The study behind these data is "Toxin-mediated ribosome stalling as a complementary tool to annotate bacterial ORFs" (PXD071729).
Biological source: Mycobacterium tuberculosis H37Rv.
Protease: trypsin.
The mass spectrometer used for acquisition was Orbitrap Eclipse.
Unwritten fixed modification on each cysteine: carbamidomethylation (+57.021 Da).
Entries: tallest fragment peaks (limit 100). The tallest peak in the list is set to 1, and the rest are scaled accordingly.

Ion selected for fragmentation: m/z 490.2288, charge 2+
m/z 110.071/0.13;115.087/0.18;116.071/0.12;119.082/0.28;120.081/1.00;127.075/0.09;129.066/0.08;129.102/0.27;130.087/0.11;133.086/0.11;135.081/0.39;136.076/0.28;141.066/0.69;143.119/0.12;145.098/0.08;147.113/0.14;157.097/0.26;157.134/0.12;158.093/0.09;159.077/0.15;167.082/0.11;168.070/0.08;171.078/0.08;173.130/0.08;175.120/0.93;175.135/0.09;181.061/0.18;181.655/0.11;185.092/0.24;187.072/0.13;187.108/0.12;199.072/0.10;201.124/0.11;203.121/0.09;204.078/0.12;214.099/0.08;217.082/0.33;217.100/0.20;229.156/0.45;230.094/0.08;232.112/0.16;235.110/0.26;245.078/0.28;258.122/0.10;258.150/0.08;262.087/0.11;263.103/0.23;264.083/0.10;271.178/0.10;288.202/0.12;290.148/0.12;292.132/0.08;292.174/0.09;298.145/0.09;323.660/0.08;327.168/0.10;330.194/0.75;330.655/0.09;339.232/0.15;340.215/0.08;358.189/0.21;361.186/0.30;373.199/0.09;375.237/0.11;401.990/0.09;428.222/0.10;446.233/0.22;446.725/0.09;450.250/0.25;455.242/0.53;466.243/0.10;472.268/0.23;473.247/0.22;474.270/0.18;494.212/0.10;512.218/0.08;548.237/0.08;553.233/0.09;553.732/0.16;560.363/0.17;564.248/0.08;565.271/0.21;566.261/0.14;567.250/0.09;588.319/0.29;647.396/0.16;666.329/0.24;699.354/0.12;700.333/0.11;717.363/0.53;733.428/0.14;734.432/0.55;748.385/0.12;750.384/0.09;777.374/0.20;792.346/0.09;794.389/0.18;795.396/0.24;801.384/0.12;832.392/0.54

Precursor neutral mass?
Computed: 978.443 Da. Method: (m/z − 1.00728) × 2.

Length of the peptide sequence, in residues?
The peptide is 8 residues long.

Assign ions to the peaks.
m/z 175.120: y1 +R
m/z 290.148: y2 +D
m/z 361.186: y3 +A
m/z 474.270: y4 +I
m/z 588.319: y5 +N
m/z 717.363: y6 +E
m/z 832.392: y7 +D
m/z 263.103: b2 +FD
m/z 158.093: y1-NH3
m/z 699.354: y6-H2O
m/z 700.333: y6-NH3
m/z 235.110: a2
m/z 120.081: immonium F

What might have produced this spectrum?
FDENIADR
Confidence: 0.99
Other possibilities: -

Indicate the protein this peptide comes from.
L,D-transpeptidase 2 (ldtB, I6Y9J2), residues 174 to 181.